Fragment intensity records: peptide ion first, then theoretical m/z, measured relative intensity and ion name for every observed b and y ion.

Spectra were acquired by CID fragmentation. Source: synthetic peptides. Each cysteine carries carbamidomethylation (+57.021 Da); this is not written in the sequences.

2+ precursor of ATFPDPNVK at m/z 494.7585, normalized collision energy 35
147.113 9 y1
173.092 32 b2
246.181 1 y2
286.656 1 y5^2
320.160 45 b3
335.182 38 y6^2
360.224 4 y3
408.716 999 y7^2
417.213 18 b4
457.277 52 y4
459.240 16 y8^2
532.240 30 b5
572.304 19 y5
629.293 1 b6
669.357 899 y6
743.336 1 b7
816.425 134 y7
842.404 28 b8

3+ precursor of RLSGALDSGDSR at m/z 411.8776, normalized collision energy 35
175.119 17 y1
179.116 1 b3^2
189.093 2 y3^2
217.603 3 y4^2
243.145 30 b5^2
261.119 177 y5^2
262.151 219 y2
270.192 11 b2
318.633 253 y6^2
357.201 380 b7^2
357.224 380 b3
375.175 60 y7^2
377.178 184 y3
400.717 700 b8^2
414.246 38 b4
429.227 58 b9^2
434.199 341 y4
439.204 9 y9^2
482.720 11 y10^2
485.283 999 b5
521.231 236 y5
530.257 20 b11^2
539.262 20 y11^2
598.367 450 b6
636.258 164 y6
713.394 104 b7
749.342 3 y7
800.426 1 b8
820.380 1 y8
877.401 1 y9

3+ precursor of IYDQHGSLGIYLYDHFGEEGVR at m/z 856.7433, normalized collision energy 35
274.187 2 y2
277.155 27 b2
295.151 1 y5^2
329.153 2 b5^2
331.209 58 y3
357.664 1 b6^2
392.182 37 b3
397.196 3 y7^2
401.180 3 b7^2
460.251 95 y4
465.725 178 y8^2
486.233 5 b9^2
520.240 25 b4
523.239 32 y9^2
542.775 15 b10^2
589.294 28 y5
604.770 106 y10^2
624.306 37 b11^2
646.315 337 y6
657.299 139 b5
661.312 91 y11^2
680.848 11 b12^2
742.844 206 y12^2
762.380 7 b13^2
793.384 332 y7
799.386 39 y13^2
801.353 43 b7
827.897 229 y14^2
884.439 93 y15^2
888.423 125 b15^2
914.437 61 b8
927.955 179 y16^2
930.443 235 y8
956.465 999 y17^2
961.957 150 b16^2
971.458 72 b9
990.468 34 b17^2
1024.995 655 y18^2
1045.470 204 y9
1054.989 130 b18^2
1084.542 122 b10
1089.024 43 y19^2
1119.510 130 b19^2
1146.538 255 y20^2
1148.021 90 b20^2
1208.533 213 y10
1228.069 19 y21^2
1247.605 91 b11
1321.617 67 y11
1360.690 55 b12
1484.680 64 y12
1523.753 23 b13
1597.765 3 y13
1638.780 81 b14
1654.786 7 y14
1767.870 1 y15
1775.839 1 b15
1854.902 1 y16

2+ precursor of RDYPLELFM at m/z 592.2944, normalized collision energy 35
266.629 1 b4^2
272.135 5 b2
297.127 223 y2
323.171 1 b5^2
387.693 16 b6^2
410.211 63 y3
435.199 43 b3
444.235 307 b7^2
517.769 999 b8^2
532.251 4 b4
539.253 30 y4
645.336 37 b5
652.337 3 y5
749.390 35 y6
774.378 210 b6
887.462 681 b7
912.454 3 y7
1034.531 206 b8

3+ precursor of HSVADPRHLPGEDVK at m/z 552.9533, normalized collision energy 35
181.108 1 y3^2
198.106 1 b4^2
225.098 3 b2
246.181 13 y2
255.619 1 b5^2
274.140 1 y5^2
304.145 1 b6^2
324.167 3 b3
361.208 2 y3
379.208 1 y7^2
395.204 1 b4
447.738 1 y8^2
490.251 1 y4
507.267 3 b9^2
510.231 353 b5
525.788 3 y9^2
547.272 31 y5
574.315 999 y10^2
584.305 1 b11^2
631.828 1 y11^2
644.325 2 y6
648.826 1 b12^2
667.347 2 y12^2
706.339 33 b13^2
716.881 5 y13^2
755.873 4 b14^2
757.409 1 y7
760.397 4 y14^2
763.385 1 b7
894.468 1 y8
900.443 1 b8
1050.569 1 y9

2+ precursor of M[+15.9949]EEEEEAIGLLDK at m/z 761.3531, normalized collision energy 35
262.140 77 y2
277.085 93 b2
329.710 2 y6^2
365.229 1 y7^2
375.224 252 y3
406.128 180 b3
488.308 118 y4
494.271 4 y9^2
535.170 130 b4
545.329 999 y5
623.314 6 y11^2
658.413 319 y6
664.213 108 b5
729.451 712 y7
793.256 102 b6
858.493 317 y8
864.293 212 b7
977.377 411 b8
987.536 354 y9
1034.398 126 b9
1116.578 405 y10
1147.482 259 b10
1245.621 336 y11
1260.566 103 b11
1374.663 30 y12
1375.593 59 b12

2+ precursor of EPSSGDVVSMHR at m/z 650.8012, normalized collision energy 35
227.103 13 b2
312.178 187 y2
314.135 5 b3
401.167 10 b4
422.211 56 y7^2
443.218 177 y3
450.721 47 y8^2
458.188 20 b5
494.237 98 y9^2
530.250 999 y4
537.753 649 y10^2
573.215 69 b6
586.280 739 y11^2
629.319 559 y5
672.284 44 b7
728.387 519 y6
771.352 93 b8
843.414 161 y7
858.384 37 b9
900.436 185 y8
987.468 64 y9
989.424 28 b10
1074.500 68 y10
1126.483 77 b11

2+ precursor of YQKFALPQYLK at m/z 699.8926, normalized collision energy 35
260.197 20 y2
292.129 325 b2
319.668 1 b5^2
376.211 1 b6^2
381.231 2 y6^2
416.750 2 y7^2
420.224 87 b3
423.260 32 y3
488.766 6 b8^2
490.284 1 y8^2
551.319 22 y4
554.332 591 y9^2
567.293 310 b4
570.298 23 b9^2
618.361 37 y10^2
626.840 10 b10^2
638.330 153 b5
648.372 759 y5
751.414 404 b6
761.456 292 y6
832.493 556 y7
848.466 15 b7
976.525 28 b8
979.561 999 y8
1107.656 483 y9
1139.588 49 b9
1235.715 5 y10
1252.672 83 b10

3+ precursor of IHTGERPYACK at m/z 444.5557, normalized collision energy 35
147.113 5 y1
205.113 5 b4^2
251.150 210 b2
269.635 2 b5^2
271.126 1 y4^2
307.143 2 y2
347.685 15 b6^2
352.198 21 b3
378.181 4 y3
396.212 2 b7^2
397.703 15 y6^2
409.219 3 b4
462.224 3 y7^2
477.743 1 b8^2
490.735 131 y8^2
513.262 5 b9^2
538.262 4 b5
541.244 999 y4
541.258 999 y9^2
593.277 42 b10^2
609.788 105 y10^2
638.297 15 y5
694.363 1 b6
794.398 1 y6
954.479 2 b8
980.462 1 y8
1025.516 1 b9
1081.510 1 y9

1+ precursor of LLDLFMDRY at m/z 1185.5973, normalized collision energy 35
338.182 62 y2
342.202 9 b3
453.209 9 y3
455.286 4 b4
584.250 9 y4
602.355 21 b5
731.318 23 y5
733.395 9 b6
844.402 999 y6
848.422 9 b7
959.429 63 y7
1004.523 115 b8
1072.513 5 y8

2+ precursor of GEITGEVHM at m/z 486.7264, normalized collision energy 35
150.058 16 y1
187.071 235 b2
258.118 20 y4^2
286.628 6 y5^2
287.117 50 y2
300.155 279 b3
337.152 13 y6^2
386.186 100 y3
393.694 572 y7^2
401.203 427 b4
412.201 68 b8^2
458.216 94 y8^2
458.225 94 b5
515.228 84 y4
572.250 695 y5
587.267 62 b6
673.297 999 y6
686.336 36 b7
786.381 391 y7
823.394 50 b8

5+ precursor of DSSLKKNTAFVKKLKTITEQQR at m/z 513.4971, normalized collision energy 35
152.092 4 y2^2
175.119 403 y1
203.066 290 b2
216.122 62 y3^2
220.462 14 b6^3
258.477 32 b7^3
266.142 15 b5^2
280.643 30 y4^2
290.098 42 b3
292.159 20 b8^3
303.178 378 y2
330.190 44 b6^2
331.167 115 y5^2
335.189 32 y8^3
387.211 90 b7^2
387.709 90 y6^2
415.582 589 y10^3
431.236 999 y3
437.735 110 b8^2
438.233 45 y7^2
440.582 86 b12^3
458.281 175 y11^3
473.254 624 b9^2
520.975 154 b14^3
531.277 62 b5
540.326 142 y13^3
558.822 409 y9^2
560.279 888 y4
563.673 196 b15^3
596.322 350 b11^2
597.356 405 b16^3
597.688 405 y15^3
622.870 569 y10^2
635.702 718 y16^3
659.372 199 b6
660.370 486 b12^2
661.326 638 y5
668.733 228 b18^3
678.400 449 y17^3
686.917 161 y11^2
711.747 172 b19^3
721.099 198 y18^3
724.417 48 b13^2
736.451 79 y12^2
754.434 77 b20^3
773.415 18 b7
774.410 95 y6
780.959 36 b14^2
797.120 34 b21^3
809.986 55 y13^2
845.504 60 y14^2
874.463 15 b8
875.458 115 y7
895.530 19 b16^2
945.500 15 b9
953.049 15 y16^2
1002.596 1 b18^2
1003.553 8 y8
1081.144 1 y18^2
1092.568 9 b10
1116.637 4 y9
1137.686 2 y19^2
1191.637 13 b11
1195.176 1 b21^2

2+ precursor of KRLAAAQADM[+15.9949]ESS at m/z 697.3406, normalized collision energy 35
285.203 38 b2
306.203 6 b6^2
322.124 14 y3
370.232 34 b7^2
398.287 34 b3
463.264 125 b9^2
469.160 320 y4
469.325 320 b4
536.782 72 b10^2
540.362 205 b5
584.187 78 y5
601.303 417 b11^2
611.399 273 b6
633.293 66 y12^2
644.819 649 b12^2
655.224 84 y6
739.457 405 b7
783.283 77 y7
810.494 300 b8
854.320 76 y8
925.357 999 y9
925.521 999 b9
996.394 19 y10
1072.557 89 b10
1109.478 31 y11
1201.599 47 b11
1265.579 58 y12
1288.631 1 b12